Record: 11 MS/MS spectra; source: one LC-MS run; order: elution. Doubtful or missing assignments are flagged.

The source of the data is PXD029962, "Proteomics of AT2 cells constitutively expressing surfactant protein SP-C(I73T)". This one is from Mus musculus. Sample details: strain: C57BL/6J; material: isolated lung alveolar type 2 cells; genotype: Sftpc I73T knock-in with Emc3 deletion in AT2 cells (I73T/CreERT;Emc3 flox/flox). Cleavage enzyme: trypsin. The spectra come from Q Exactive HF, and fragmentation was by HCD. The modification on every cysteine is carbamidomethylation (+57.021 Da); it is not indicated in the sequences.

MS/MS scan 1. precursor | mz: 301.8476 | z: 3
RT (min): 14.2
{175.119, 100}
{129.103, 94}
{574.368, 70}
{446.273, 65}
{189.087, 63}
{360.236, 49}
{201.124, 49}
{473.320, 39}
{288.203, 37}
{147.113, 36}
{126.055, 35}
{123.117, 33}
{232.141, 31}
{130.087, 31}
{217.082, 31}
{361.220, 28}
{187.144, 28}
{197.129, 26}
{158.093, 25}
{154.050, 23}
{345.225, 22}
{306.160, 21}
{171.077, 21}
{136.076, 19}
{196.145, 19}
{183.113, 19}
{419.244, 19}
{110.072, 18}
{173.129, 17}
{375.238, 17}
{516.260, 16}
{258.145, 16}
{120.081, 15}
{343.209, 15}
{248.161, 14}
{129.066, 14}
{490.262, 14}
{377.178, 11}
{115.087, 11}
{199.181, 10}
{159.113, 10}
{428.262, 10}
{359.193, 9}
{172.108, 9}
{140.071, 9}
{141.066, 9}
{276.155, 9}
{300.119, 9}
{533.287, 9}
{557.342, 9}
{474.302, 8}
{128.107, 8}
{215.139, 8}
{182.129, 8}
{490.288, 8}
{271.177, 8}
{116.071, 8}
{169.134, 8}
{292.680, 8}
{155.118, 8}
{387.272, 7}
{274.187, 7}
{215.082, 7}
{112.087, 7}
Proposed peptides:
  LSETLGRK (prob. 0.98)
Formula: C38H70N12O13
Theoretical neutral mass: 902.5185 Da
Precursor mass error: +2.7 ppm
Bonds covered: 5 of 7
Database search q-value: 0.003
Organism: Mus musculus
Observed mass: 902.521 Da
Peak labels: imm R-17 = 112.09 | y1-18 = 129.10 | y1-17 = 130.09 | y1 = 147.11 | y3-17^2 = 172.11 | a2 = 173.13 | b2-18 = 183.11 | b2 = 201.12 | y3-17 = 343.21 | y3 = 360.24 | internal-TLGR = 428.26 | y4 = 473.32 | y5-17 = 557.34 | y5 = 574.37

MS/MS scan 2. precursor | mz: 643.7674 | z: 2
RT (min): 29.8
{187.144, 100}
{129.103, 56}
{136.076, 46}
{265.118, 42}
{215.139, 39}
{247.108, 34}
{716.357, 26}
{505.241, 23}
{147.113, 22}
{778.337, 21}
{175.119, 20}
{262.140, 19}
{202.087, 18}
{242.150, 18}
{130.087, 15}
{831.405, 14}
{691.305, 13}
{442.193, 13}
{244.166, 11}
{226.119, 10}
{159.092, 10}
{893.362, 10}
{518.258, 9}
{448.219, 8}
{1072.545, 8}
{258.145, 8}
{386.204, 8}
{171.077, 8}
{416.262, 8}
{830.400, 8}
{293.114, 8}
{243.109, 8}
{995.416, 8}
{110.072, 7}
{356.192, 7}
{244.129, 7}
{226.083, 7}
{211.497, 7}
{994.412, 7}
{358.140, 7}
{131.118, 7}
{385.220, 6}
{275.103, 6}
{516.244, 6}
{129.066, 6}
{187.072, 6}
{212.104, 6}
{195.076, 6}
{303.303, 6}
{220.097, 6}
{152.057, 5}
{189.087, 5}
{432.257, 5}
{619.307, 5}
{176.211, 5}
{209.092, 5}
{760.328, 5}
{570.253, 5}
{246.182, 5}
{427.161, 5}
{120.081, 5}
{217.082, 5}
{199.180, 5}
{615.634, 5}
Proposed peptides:
  EYTDSGEGWDK (prob. 0.99)
Formula: C55H75N13O23
Theoretical neutral mass: 1285.5099 Da
Precursor mass error: +8.1 ppm
Bonds covered: 8 of 10
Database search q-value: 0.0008
Organism: Mus musculus
Observed mass: 1285.520 Da
Peak labels: y1-18 = 129.10 | y1-17 = 130.09 | imm Y = 136.08 | y1 = 147.11 | imm W = 159.09 | y2-18 = 244.13 | y2 = 262.14 | a2 = 265.12 | b2-18 = 275.10 | b2 = 293.11 | y3 = 448.22 | y4 = 505.24 | y6 = 691.31 | y7-18 = 760.33 | y7 = 778.34 | y8 = 893.36 | y9 = 994.41 | y9+i = 995.42

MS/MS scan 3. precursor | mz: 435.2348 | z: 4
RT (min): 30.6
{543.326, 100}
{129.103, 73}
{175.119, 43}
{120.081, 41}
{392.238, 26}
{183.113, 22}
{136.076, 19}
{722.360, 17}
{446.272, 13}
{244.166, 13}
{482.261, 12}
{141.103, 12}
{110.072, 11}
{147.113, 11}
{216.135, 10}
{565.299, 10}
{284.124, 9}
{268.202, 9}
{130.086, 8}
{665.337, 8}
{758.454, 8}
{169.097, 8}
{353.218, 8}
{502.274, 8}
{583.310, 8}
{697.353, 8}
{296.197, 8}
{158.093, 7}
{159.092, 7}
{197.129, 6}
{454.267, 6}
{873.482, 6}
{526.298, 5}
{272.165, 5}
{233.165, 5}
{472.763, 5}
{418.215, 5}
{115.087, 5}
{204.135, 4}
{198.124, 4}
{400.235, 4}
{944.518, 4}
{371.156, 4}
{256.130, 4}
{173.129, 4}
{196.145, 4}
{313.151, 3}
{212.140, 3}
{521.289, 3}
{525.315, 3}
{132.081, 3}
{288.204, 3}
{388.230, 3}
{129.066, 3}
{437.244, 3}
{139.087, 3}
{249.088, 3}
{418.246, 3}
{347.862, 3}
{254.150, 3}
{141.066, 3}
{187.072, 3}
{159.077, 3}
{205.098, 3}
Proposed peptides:
  QHQMQLVDSIVRQR (prob. 0.65)
Observed mass: 1736.910 Da
Peak labels: imm H = 110.07 | y1-17 = 158.09 | y1 = 175.12 | y7^2 = 437.24 | y9^2 = 543.33 | y6 = 758.45 | y7 = 873.48

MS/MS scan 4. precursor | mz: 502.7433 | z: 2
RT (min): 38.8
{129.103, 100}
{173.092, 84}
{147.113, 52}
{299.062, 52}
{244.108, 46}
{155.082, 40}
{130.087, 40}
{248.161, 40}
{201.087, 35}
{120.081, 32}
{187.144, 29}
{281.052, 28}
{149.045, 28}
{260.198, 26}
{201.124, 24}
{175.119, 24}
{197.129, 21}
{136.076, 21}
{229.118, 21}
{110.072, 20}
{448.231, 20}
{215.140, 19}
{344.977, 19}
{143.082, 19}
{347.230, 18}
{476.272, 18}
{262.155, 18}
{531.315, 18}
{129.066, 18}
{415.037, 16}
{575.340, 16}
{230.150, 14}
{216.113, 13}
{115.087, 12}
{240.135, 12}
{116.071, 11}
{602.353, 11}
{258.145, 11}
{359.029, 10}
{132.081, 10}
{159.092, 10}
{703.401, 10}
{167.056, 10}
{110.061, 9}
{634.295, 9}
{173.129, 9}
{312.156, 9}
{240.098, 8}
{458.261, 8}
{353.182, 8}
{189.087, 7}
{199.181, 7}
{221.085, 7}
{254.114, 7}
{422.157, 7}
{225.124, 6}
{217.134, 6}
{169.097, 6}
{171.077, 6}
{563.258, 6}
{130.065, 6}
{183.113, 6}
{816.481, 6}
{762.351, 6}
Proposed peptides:
  EIQADSWR (prob. 0.90)
Formula: C43H65N13O15
Theoretical neutral mass: 1003.4723 Da
Precursor mass error: -0.3 ppm
Bonds covered: 5 of 7
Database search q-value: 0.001
Organism: Mus musculus
Observed mass: 1003.472 Da
Peak labels: imm W = 159.09 | y1 = 175.12 | a2 = 215.14 | b2-18 = 225.12 | b3-18 = 353.18 | y3 = 448.23 | y4 = 563.26 | y5 = 634.30 | y6 = 762.35

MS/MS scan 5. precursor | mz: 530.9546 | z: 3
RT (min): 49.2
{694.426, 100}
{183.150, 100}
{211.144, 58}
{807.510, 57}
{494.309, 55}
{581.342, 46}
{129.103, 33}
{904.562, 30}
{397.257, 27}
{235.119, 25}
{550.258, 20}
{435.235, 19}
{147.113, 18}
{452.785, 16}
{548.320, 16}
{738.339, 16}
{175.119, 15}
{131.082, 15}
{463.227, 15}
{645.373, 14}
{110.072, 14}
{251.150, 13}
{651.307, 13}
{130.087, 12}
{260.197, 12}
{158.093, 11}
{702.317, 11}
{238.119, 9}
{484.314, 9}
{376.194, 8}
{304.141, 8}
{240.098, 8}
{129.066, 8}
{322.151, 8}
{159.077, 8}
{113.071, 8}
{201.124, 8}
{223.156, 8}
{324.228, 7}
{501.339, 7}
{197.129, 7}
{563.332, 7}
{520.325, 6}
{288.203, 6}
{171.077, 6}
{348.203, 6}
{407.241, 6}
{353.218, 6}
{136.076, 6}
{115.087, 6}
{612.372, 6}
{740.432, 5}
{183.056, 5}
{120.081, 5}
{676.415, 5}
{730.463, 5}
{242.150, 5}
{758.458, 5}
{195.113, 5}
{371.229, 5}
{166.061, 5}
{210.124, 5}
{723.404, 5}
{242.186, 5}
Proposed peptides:
  KLELQQLSTSSSGGR (prob. 0.90)
Formula: C65H115N21O25
Theoretical neutral mass: 1589.8373 Da
Precursor mass error: +2.9 ppm
Bonds covered: 11 of 14
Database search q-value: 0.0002
Organism: Mus musculus
Observed mass: 1589.842 Da
Peak labels: y1-17 = 158.09 | y1 = 175.12 | b2 = 242.19 | b3-18 = 353.22 | b3 = 371.23 | y4 = 376.19 | y5 = 463.23 | b4 = 484.31 | y6 = 550.26 | b5 = 612.37 | y7 = 651.31 | b6-17 = 723.40 | y8 = 738.34 | b6 = 740.43

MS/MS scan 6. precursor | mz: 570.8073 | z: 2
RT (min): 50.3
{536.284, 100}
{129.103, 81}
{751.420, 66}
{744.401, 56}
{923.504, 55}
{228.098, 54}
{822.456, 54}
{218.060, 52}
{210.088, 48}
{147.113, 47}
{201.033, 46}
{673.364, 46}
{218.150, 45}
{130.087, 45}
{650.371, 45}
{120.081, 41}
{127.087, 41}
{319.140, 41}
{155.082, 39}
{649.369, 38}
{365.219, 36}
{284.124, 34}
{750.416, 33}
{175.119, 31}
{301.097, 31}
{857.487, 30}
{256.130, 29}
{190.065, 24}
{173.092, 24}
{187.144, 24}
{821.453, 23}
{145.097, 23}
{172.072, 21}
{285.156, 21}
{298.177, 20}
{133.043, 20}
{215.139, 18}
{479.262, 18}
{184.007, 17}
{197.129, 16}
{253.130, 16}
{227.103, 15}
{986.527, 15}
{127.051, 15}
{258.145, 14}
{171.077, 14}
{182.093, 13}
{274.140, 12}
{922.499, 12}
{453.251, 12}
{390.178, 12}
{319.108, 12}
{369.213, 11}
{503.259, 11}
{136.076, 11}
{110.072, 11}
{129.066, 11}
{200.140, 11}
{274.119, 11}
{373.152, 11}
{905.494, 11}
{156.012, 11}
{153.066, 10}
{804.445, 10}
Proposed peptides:
  GPELAGLQAER (prob. 0.99)
Formula: C48H81N15O17
Theoretical neutral mass: 1139.5935 Da
Precursor mass error: +5.7 ppm
Bonds covered: 6 of 10
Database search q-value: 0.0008
Organism: Mus musculus
Observed mass: 1139.600 Da
Peak labels: a2 = 127.09 | b2 = 155.08 | y1 = 175.12 | a3 = 256.13 | b3 = 284.12 | y4 = 503.26 | y6 = 673.36 | y7 = 744.40 | y8 = 857.49 | y9 = 986.53
Probably co-isolated: GCTATLGNFAK (2+), giving y1 = 147.11 | b2 = 218.06 | y2 = 218.15 | b3 = 319.11 | y3 = 365.22 | y4 = 479.26 | y5 = 536.28 | y6 = 649.37 | y7 = 750.42 | y8 = 821.45 | y9 = 922.50

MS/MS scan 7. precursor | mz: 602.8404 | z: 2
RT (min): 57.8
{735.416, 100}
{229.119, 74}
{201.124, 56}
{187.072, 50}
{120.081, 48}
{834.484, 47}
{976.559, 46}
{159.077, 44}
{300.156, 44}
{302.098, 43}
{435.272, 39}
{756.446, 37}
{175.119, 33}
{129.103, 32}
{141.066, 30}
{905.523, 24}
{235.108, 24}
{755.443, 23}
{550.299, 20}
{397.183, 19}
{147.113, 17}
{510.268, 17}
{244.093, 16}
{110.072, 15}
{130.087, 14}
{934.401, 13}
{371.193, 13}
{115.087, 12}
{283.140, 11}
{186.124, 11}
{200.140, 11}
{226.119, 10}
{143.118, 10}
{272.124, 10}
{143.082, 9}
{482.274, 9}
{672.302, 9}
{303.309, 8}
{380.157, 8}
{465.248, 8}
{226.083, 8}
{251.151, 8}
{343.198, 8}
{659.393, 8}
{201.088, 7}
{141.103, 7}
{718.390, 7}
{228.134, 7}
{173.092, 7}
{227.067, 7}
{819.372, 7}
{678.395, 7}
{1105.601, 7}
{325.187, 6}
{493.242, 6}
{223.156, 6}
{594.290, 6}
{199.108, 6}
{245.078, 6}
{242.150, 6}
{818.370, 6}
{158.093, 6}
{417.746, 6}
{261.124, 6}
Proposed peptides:
  VEAAVGKDLFR (prob. 0.99)
Formula: C54H89N15O16
Theoretical neutral mass: 1203.6612 Da
Precursor mass error: +4.2 ppm
Bonds covered: 9 of 10
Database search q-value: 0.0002
Organism: Mus musculus
Observed mass: 1203.666 Da
Peak labels: internal-AA-28 = 115.09 | imm F = 120.08 | internal-AA = 143.08 | y1-17 = 158.09 | internal-EA-28 = 173.09 | y1 = 175.12 | internal-GK = 186.12 | internal-EA = 201.09 | a2 = 201.12 | internal-AVG = 228.13 | b2 = 229.12 | internal-AAV = 242.15 | internal-EAA = 272.12 | b3 = 300.16 | a4 = 343.20 | b4 = 371.19 | y7^2 = 417.75 | y3 = 435.27 | y4 = 550.30 | y5 = 678.40 | y6-17 = 718.39 | y6 = 735.42 | y7 = 834.48 | y8 = 905.52 | y9 = 976.56 | y10 = 1105.60

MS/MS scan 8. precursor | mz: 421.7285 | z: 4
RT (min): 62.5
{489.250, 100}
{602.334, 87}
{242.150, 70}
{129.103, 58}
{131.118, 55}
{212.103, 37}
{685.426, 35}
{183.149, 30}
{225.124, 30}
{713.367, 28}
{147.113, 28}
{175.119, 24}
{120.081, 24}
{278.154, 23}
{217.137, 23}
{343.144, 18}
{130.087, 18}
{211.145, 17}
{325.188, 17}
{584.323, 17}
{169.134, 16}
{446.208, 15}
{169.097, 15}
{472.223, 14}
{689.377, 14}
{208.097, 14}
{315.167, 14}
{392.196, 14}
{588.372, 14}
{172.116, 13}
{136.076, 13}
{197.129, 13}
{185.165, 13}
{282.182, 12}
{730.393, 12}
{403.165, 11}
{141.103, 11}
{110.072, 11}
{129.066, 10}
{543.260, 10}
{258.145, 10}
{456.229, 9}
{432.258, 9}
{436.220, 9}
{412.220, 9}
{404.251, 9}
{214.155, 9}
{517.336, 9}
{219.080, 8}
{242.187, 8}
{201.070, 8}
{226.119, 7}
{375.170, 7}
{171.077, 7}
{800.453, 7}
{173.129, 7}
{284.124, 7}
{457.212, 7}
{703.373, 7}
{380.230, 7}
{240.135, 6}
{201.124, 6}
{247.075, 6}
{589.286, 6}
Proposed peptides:
  AKDMPPLMDPALKEK (prob. 0.90)
Formula: C74H126N18O22S2
Theoretical neutral mass: 1682.8735 Da
Precursor mass error: +6.7 ppm
Bonds covered: 9 of 14
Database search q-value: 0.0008
Organism: Mus musculus
Observed mass: 1682.885 Da
Peak labels: y1-18 = 129.10 | y1-17 = 130.09 | y1 = 147.11 | y2-18 = 258.15 | b3 = 315.17 | y3 = 404.25 | b4 = 446.21 | y4 = 517.34 | b5 = 543.26 | y5 = 588.37 | y6 = 685.43 | y7 = 800.45

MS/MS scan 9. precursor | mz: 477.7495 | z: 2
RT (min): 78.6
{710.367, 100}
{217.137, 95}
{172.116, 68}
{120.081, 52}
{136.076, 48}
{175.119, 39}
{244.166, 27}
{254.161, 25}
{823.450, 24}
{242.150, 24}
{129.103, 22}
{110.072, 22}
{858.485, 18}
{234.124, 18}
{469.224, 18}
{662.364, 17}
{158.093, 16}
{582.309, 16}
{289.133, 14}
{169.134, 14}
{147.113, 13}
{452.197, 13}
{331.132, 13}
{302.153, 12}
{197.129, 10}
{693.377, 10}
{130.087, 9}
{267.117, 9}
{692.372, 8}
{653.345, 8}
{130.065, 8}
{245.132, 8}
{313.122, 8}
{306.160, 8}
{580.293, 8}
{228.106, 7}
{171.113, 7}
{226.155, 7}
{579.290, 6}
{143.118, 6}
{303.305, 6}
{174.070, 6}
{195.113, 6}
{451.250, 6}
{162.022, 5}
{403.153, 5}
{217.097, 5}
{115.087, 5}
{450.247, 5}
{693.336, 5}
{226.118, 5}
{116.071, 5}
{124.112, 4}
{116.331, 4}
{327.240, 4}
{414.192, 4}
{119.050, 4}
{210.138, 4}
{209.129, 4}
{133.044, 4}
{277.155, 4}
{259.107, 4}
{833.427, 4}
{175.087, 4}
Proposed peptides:
  MLGALYMR (prob. 0.99)
Formula: C42H71N11O10S2
Theoretical neutral mass: 953.4827 Da
Precursor mass error: +1.8 ppm
Bonds covered: 7 of 7
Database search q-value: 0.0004
Organism: Mus musculus
Observed mass: 953.484 Da
Peak labels: imm Y = 136.08 | internal-LG-28 = 143.12 | y1-17 = 158.09 | internal-LG = 171.11 | y1 = 175.12 | a2 = 217.14 | internal-LGA = 242.15 | b2 = 245.13 | internal-LY = 277.16 | y2-17 = 289.13 | b3 = 302.15 | y2 = 306.16 | y3-17 = 452.20 | y3 = 469.22 | y4 = 582.31 | y5 = 653.35 | y6-17 = 693.34 | y6 = 710.37 | y7 = 823.45

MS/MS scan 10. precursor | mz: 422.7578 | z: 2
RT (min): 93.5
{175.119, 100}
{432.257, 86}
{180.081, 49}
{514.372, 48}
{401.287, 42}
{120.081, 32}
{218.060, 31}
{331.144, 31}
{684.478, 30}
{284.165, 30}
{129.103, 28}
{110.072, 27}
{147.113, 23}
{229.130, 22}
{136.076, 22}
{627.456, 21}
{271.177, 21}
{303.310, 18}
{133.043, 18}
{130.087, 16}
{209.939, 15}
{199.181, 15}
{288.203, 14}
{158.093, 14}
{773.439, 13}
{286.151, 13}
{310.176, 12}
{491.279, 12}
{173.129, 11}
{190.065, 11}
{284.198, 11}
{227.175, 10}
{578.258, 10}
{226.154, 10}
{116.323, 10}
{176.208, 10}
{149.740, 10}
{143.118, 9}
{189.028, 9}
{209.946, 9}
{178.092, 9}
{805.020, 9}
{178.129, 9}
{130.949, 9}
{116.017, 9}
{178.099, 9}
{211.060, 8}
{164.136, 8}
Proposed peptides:
  CGLLLLR (prob. 0.99)
Formula: C37H69N11O9S
Theoretical neutral mass: 843.5000 Da
Precursor mass error: +1.2 ppm
Bonds covered: 6 of 6
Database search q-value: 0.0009
Organism: Mus musculus
Observed mass: 843.501 Da
Peak labels: a1 = 133.04 | y1-17 = 158.09 | y1 = 175.12 | a2 = 190.07 | b2 = 218.06 | y2-17 = 271.18 | internal-GLL = 284.20 | y2 = 288.20 | b3 = 331.14 | y3 = 401.29 | y4 = 514.37 | y5 = 627.46 | y6 = 684.48

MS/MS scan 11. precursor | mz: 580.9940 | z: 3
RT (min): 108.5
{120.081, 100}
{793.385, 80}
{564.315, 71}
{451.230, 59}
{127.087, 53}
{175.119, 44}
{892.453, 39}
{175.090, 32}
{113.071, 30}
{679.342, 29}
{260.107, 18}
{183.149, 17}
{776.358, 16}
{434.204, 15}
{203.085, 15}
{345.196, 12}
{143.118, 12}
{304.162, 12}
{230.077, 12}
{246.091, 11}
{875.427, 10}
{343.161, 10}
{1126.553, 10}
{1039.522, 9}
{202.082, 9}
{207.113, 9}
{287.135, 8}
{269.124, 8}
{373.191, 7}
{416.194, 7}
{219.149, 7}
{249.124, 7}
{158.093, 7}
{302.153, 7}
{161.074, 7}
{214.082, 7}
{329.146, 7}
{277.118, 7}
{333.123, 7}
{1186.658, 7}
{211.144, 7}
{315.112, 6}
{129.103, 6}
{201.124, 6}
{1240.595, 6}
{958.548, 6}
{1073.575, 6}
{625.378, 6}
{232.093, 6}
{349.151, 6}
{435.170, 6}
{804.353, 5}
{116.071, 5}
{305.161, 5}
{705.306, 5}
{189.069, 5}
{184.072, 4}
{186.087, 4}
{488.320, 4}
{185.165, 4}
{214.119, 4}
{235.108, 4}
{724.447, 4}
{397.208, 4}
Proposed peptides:
  SGSIPILDSFVHTVLR (prob. 0.99)
Formula: C79H129N21O23
Theoretical neutral mass: 1739.9570 Da
Precursor mass error: +1.8 ppm
Bonds covered: 8 of 15
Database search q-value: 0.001
Organism: Mus musculus
Observed mass: 1739.960 Da
Peak labels: imm F = 120.08 | y1-17 = 158.09 | y1 = 175.12 | b3-18 = 214.08 | b3 = 232.09 | y4 = 488.32 | y5 = 625.38 | y6 = 724.45 | y8 = 958.55 | y9 = 1073.58 | y10 = 1186.66